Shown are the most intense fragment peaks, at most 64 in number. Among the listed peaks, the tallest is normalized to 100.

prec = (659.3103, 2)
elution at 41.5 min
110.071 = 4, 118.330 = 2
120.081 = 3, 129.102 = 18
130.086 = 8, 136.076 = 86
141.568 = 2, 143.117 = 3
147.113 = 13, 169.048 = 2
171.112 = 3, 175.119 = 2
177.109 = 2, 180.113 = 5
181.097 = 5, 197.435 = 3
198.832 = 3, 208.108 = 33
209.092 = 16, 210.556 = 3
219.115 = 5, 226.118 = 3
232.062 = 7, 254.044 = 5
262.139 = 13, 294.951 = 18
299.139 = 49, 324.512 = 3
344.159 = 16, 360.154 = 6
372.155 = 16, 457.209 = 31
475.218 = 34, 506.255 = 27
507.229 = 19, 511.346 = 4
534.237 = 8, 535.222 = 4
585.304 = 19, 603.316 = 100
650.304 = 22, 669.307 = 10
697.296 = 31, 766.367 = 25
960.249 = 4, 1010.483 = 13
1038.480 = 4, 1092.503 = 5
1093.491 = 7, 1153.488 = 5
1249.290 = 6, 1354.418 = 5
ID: QPYYYPPFDK
Conf.: 99%
Chemical formula: C66H84N12O17
Monoisotopic mass: 1316.6077 Da
Matched intensity: 63%
Cleavages seen: 5 of 9
Source protein: Phosphatidylinositol 4,5-bisphosphate 3-kinase catalytic subunit beta isoform (PIK3CB, P42338)
Neutral mass: 1316.606 Da
Order taken from the database: Q1-P2, P7-F8
Explained peaks: 120.08 [imm(F)], 129.10 [y1-H2O], 130.09 [y1-NH3], 136.08 [imm(Y)], 147.11 [y1], 208.11 [b2-H2O], 209.09 [b2-NH3], 226.12 [b2], 262.14 [y2], 360.15 [internal PFD], 372.16 [b3-NH3], 457.21 [internal PPFD], 506.26 [y4], 534.24 [b4-H2O], 535.22 [b4-NH3], 585.30 [y5-H2O], 603.32 [y5], 650.30 [precursor-H2O^2], 697.30 [b5-H2O], 1092.50 [y8], 1153.49 [b9-H2O]

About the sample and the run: In terms of species, the sample is from Homo sapiens. Protein digestion was performed with trypsin. These are HCD spectra.